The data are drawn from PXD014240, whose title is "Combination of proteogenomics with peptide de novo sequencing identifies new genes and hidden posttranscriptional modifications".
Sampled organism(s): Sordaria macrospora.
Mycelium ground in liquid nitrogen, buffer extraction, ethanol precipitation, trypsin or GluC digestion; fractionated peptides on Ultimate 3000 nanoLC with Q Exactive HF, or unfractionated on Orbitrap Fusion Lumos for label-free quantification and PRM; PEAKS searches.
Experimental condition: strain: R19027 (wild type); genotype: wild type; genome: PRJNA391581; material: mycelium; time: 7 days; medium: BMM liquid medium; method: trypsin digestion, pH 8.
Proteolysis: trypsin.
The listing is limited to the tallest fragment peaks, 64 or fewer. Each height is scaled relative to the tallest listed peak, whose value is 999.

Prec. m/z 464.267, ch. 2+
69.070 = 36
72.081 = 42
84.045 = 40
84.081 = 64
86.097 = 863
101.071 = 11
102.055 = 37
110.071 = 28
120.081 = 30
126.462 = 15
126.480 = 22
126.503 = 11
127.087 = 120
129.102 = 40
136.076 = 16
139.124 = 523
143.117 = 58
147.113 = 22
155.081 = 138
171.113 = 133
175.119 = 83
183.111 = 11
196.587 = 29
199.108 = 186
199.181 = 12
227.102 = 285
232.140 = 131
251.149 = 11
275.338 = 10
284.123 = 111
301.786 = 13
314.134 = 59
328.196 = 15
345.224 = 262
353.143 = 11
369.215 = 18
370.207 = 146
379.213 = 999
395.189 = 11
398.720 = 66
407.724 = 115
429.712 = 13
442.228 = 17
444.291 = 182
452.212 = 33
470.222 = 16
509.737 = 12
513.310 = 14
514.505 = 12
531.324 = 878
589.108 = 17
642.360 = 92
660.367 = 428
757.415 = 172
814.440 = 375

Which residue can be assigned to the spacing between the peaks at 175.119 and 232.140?
Delta = 57.021; match: glycine (G) (residue mass 57.021).

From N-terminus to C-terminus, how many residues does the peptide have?
9 residues long.

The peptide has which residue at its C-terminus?
Arginine, symbol R.

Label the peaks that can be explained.
175.119 is y1+ +R, 232.140 is y2+ +G, 345.224 is y3+ +I, 444.291 is y4+ +V, 531.324 is y5+ +S, 660.367 is y6+ +E, 757.415 is y7+ +P, 379.213 is y7++, 814.440 is y8+ +G, 407.724 is y8++, 171.113 is b2+ +IG, 328.196 is y3-NH3+, 513.310 is y5-H2O+, 642.360 is y6-H2O+, 370.207 is y7-H2O++, 398.720 is y8-H2O++, 143.117 is a2+, 127.087 is int. GP-CO, 155.081 is int. GP, 199.108 is int. PE-CO, 227.102 is int. PE, 284.123 is int. GPE, 314.134 is int. PES, 72.081 is imm. V, 84.045 is imm. E-H2O, 86.097 is imm. L/I, 102.055 is imm. E

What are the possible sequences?
IGPESVIGR (prob. 99%)

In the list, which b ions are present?
b2.

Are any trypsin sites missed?
There are none.

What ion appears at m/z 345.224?
m/z 345.224 is y3+: the last 3 residues (IGR), charge 1+.